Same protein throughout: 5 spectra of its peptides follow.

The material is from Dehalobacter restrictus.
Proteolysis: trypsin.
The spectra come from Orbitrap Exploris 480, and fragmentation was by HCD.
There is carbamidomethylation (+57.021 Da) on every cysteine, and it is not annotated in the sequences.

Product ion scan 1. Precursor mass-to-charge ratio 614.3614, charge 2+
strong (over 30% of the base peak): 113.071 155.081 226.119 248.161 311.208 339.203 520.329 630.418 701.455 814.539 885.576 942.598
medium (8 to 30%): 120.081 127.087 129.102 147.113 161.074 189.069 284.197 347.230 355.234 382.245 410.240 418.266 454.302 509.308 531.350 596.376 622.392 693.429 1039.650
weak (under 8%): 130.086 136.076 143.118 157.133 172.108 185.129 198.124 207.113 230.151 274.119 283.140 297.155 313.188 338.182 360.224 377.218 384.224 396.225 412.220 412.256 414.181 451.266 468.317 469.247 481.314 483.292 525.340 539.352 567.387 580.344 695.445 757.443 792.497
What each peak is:
y1+	147.113
y2+	248.161
y3+	347.230
y4+	418.266
y5+	531.350
y6+	630.418
y7+	701.455
y8+	814.539
y9+	885.576
y10+	942.598
y11+	1039.650
y11++	520.329
b2+	189.069
b5+	414.181
y1-H2O+	129.102
y1-NH3+	130.086
y2-H2O+	230.151
a2+	161.074
internal PG-CO	127.087
internal PG	155.081
internal AI-CO	157.133
internal AI	185.129
internal PGA	226.119
internal IAV	284.197
internal GAIA	313.188
internal PGAI	339.203
internal AIAV	355.234
internal PGAIA	410.240
internal PGAIAV	509.308
What it could be:
- GMPGAIAVLAVTK (prob. 0.99)

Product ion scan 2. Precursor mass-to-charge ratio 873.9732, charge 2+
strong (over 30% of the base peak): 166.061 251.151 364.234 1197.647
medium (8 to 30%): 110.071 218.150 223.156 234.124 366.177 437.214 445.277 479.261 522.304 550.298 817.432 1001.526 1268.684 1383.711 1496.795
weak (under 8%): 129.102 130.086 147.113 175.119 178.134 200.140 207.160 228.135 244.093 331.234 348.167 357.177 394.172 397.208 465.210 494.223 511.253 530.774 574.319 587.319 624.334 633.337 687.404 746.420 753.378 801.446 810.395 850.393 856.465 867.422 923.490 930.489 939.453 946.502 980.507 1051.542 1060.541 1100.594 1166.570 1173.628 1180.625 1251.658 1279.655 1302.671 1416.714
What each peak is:
y1+	147.113
y2+	218.150
y3+	331.234
y4+	445.277
y5+	574.319
y6+	687.404
y7+	801.446
y8+	930.489
y9+	1001.526
y10+	1100.594
y11+	1197.647
y12+	1268.684
y13+	1383.711
y14+	1496.795
y15++	817.432
b2+	251.151
b3+	364.234
b4+	479.261
b5+	550.298
b7+	746.420
b9+	946.502
b10+	1060.541
b10++	530.774
b11+	1173.628
b11++	587.319
b12+	1302.671
b13+	1416.714
y1-H2O+	129.102
y1-NH3+	130.086
y2-H2O+	200.140
y11-NH3+	1180.625
y12-NH3+	1251.658
a2+	223.156
a5+	522.304
internal NL	228.135
internal EN	244.093
internal ENL	357.177
internal HLD	366.177
internal LDAP	397.208
internal HLDA	437.214
internal PVAEN	511.253
internal PVAENL	624.334
Imm-H	110.071
What it could be:
- IHLDAPVAENLENIAK (prob. 0.99)

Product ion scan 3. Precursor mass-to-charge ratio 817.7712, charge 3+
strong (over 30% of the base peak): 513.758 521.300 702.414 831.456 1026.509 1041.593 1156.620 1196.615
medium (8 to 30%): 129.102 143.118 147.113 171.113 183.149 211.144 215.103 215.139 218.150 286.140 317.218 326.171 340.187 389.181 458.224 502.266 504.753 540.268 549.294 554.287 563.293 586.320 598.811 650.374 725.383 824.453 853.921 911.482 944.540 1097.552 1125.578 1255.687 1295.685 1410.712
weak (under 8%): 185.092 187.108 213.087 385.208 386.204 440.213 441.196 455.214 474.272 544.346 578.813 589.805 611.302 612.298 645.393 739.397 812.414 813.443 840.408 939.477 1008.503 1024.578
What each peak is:
y1+	147.113
y2+	218.150
y3+	317.218
y5+	544.346
y6+	645.393
y7+	702.414
y8+	831.456
y9+	944.540
y10+	1041.593
y10++	521.300
y11+	1156.620
y11++	578.813
y12+	1255.687
b2+	171.113
b5+	458.224
b6+	586.320
b8+	812.414
b9+	911.482
b10+	1026.509
b10++	513.758
b11+	1125.578
b11++	563.293
b12+	1196.615
b12++	598.811
b13+	1295.685
b14+	1410.712
y1-H2O+	129.102
y8-H2O+	813.443
b5-H2O+	440.213
b10-H2O+	1008.503
b10-H2O++	504.753
b11-H2O++	554.287
b12-H2O++	589.805
a2+	143.118
internal PL-CO	183.149
internal DP-CO	185.092
internal VD-CO	187.108
internal PL	211.144
internal DP	213.087
internal VD	215.103
internal DVA	286.140
internal PEV	326.171
internal PLE	340.187
internal VDVA	385.208
internal GTNL	386.204
internal PEVD	441.196
internal DPLE	455.214
internal PEVDV	540.268
internal PEVDVA	611.302
internal PLEGTN	612.298
What it could be:
- LGTGEKPEVDVAVDPLEGTNLVAK (prob. 0.99)

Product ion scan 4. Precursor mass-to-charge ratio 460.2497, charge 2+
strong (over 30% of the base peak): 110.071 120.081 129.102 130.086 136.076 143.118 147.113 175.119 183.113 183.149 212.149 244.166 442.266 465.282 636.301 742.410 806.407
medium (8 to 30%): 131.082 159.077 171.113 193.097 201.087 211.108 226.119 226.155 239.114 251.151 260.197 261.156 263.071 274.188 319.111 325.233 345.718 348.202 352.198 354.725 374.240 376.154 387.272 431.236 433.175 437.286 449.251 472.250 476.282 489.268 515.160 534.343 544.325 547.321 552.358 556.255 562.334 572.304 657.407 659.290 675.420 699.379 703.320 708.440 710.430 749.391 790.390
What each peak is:
y1+	147.113
y2+	261.156
y3+	374.240
y4+	489.268
y5+	636.301
y6+	749.391
y7+	806.407
b2+	171.113
b4+	431.236
y1-H2O+	129.102
y1-NH3+	130.086
y5-CH4SO+	572.304
y7-CH4SO+	742.410
a2+	143.118
internal IM[+15.9949]D	376.154
internal GIM[+15.9949]D	433.175
What it could be:
- LGIM[+15.9949]DINK (prob. 0.99)

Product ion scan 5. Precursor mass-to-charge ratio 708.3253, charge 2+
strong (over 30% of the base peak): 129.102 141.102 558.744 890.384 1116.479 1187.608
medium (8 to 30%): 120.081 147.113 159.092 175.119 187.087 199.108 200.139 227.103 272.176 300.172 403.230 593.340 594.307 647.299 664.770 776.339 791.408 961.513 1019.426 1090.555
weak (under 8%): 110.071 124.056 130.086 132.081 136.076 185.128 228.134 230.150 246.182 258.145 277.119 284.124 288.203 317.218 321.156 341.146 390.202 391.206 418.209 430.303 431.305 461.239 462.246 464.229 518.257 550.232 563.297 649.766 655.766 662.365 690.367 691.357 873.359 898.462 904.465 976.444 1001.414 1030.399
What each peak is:
y1+	175.119
y3+	403.230
y4+	518.257
y5+	647.299
y6+	776.339
y7+	890.384
y8+	1019.426
y9+	1116.479
y9++	558.744
b2+	300.172
y7-NH3+	873.359
y8-H2O+	1001.414
y9-NH3++	550.232
a2+	272.176
internal PEN	341.146
Imm-W	159.092
What it could be:
- LWPENEEDVER (prob. 0.99)
Probably mixed in: TKPEGLEVVMTGR/2 at m/z 708.88, with b2+ 230.150, y4+ 464.229, y5+ 563.297, y6+ 662.365, y7+ 791.408, y9+ 961.513, y10+ 1090.555, y11+ 1187.608

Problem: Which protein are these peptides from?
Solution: Fructose-1,6-bisphosphatase (glpX, A0A857DK55).

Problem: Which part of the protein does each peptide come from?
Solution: LGTGEKPEVDVAVDPLEGTNLVAK (72-95), GMPGAIAVLAVTK (96-108), IHLDAPVAENLENIAK (133-148), LWPENEEDVER (232-242), LGIMDINK (246-253).

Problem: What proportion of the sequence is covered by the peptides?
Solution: 72 of 324 residues, which is 22%.